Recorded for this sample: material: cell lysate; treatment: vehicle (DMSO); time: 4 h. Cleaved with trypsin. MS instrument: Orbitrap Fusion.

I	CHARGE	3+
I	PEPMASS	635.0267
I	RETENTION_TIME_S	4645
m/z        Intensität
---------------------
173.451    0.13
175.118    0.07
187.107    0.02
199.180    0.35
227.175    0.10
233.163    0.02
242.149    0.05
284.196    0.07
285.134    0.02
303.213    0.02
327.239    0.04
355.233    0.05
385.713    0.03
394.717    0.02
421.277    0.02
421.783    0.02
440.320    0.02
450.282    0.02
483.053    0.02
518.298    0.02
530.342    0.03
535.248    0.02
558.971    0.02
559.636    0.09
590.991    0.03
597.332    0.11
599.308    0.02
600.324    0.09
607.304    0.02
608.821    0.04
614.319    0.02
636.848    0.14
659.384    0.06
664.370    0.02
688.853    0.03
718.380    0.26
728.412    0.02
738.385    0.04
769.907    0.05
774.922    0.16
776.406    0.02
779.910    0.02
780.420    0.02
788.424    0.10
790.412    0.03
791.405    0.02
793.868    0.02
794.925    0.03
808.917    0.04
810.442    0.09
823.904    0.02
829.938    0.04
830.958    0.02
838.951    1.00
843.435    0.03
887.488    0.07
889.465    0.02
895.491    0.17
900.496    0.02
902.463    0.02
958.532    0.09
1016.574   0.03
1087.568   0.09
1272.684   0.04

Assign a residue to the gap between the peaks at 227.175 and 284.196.
The observed gap, 57.021, agrees with the residue mass of glycine (G), 57.021.

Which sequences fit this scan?
LLGALYGKEAVEEQVKR - 99%

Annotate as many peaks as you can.
y15 2+ 838.951
a2 199.180
y12 2+ 718.380
y16 2+ 895.491
y13 2+ 774.922
y11 2+ 636.848
y16 3+ 597.332
b2 227.175
y6 788.424
y14 2+ 810.442
y9 1087.568
y15 3+ 559.636
y8 958.532
b3 284.196
y7 887.488
y1 175.118
y5 659.384
LGA internal 242.149
b4 355.233
a4 327.239
y11 1272.684
y15-H2O 2+ 829.938
b10 1016.574
y4 530.342
y6-H2O 2+ 385.713
y6 2+ 394.717
y2 303.213